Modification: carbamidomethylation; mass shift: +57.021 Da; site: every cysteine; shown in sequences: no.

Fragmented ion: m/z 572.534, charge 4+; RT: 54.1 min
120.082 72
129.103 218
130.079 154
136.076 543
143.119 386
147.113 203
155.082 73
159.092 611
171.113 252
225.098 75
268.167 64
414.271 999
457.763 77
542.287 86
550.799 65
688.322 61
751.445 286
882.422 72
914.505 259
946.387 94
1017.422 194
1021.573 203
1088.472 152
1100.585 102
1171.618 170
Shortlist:
* VAAQHSQCYAAWYSHIPGLK - probable, 90%
Calculated mass: 2286.1004 Da
Explained intensity: 83%
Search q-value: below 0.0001
Measured neutral mass: 2286.107 Da
Marked peaks: 147.113 [y1]; 414.271 [y4]; 751.445 [y7]; 914.505 [y8]; 457.763 [y8^2]; 1100.585 [y9]; 550.799 [y9^2]; 1171.618 [y10]; 171.113 [b2]; 129.103 [y1-18]; 542.287 [y9-17^2]; 882.422 [y15-17^2]; 143.119 [a2]; 155.082 [PG internal]; 225.098 [HS internal]; 268.167 [IPG internal]; 136.076 [imm. Y]; 159.092 [imm. W]

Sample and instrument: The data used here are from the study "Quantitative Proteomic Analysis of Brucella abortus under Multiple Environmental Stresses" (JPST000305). Derived from Brucella abortus. The peptides result from digestion with trypsin. The instrument in this experiment was Q Exactive.